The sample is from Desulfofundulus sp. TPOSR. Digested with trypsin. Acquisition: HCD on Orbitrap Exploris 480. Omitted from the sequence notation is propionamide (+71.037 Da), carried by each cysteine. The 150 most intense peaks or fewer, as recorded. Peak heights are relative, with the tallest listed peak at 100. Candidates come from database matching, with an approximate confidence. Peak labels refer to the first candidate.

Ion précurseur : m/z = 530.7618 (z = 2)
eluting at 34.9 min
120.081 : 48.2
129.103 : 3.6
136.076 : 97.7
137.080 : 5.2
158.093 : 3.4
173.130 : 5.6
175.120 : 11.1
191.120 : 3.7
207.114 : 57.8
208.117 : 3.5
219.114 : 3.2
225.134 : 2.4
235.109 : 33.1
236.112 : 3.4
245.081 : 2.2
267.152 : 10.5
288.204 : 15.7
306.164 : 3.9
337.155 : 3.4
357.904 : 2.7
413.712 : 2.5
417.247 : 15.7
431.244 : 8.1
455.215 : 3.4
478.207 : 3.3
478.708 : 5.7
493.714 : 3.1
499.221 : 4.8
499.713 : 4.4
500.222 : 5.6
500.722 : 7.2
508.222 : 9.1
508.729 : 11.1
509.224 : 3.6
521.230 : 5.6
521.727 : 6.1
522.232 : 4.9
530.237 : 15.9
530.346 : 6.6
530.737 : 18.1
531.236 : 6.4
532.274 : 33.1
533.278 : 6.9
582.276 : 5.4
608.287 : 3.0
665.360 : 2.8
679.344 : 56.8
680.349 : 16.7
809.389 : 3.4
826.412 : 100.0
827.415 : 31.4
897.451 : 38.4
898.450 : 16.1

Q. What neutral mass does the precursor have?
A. M = (m/z − 1.00728) × 2 = 1059.509 Da.

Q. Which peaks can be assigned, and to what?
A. 175.120 (y1); 288.204 (y2); 417.247 (y3); 679.344 (y5); 826.412 (y6); 413.712 (y6++); 897.451 (y7); 235.109 (b2); 158.093 (y1-NH3); 809.389 (y6-NH3); 207.114 (a2); 191.120 (int AF-CO); 219.114 (int AF); 120.081 (imm F); 136.076 (imm Y); 137.080 (imm Y iso1); 208.117 (a2 iso1); 236.112 (b2 iso1); 680.349 (y5 iso1); 827.415 (y6 iso1); 898.450 (y7 iso1)

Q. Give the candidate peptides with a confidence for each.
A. {"YAFFDEIR": "high, 99%"}